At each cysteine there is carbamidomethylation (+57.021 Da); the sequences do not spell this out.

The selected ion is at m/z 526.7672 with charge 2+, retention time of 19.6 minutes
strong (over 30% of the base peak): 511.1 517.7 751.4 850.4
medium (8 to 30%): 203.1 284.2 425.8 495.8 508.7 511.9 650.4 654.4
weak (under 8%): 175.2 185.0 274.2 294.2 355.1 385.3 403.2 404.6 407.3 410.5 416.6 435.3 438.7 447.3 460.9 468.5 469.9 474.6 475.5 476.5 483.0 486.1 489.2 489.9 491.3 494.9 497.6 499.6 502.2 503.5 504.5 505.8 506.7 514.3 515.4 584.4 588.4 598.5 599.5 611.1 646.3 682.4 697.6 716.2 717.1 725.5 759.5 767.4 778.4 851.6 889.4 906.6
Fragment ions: 294.2: y2, 407.3: y3, 650.4: y5, 751.4: y6, 850.4: y7, 425.8: y7(2+), 203.1: b2, 403.2: b4, 646.3: b6, 759.5: b7, 906.6: b8, 185.0: b2-H2O, 284.2: b3-H2O, 385.3: b4-H2O, 889.4: b8-NH3, 175.2: a2, 274.2: a3, 517.7: parent-H2O(2+), 851.6: y7 13C
Sequence: TTVTNEIM[Oxidation]K (prob. 99%)
Modifications: oxidation on M8 | Chemical formula: C43H77N11O17S | Calculated mass: 1051.5220 Da | Mass error: -2.0 ppm | Intensity explained: 48% | From protein: Uridine kinase (udk, A6QHF2) | Location: 18-26 | Measured neutral mass: 1051.520 Da

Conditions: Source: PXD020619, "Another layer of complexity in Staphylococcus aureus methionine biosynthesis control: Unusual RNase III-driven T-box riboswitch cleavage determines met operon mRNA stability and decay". The specimen is from Staphylococcus aureus subsp. aureus str. Newman. Recorded for this sample: strain: Newman; material: cells; medium: chemically defined medium without methionine; treatment: methionine addition after methionine deprivation; dose: 10 mM methionine; time: 60 min after methionine addition; method: Orbitrap Elite, label-free. Digestion was done with trypsin. Fragmentation was carried out by CID. Fragments were measured at unit resolution, so match them within 0.5 m/z.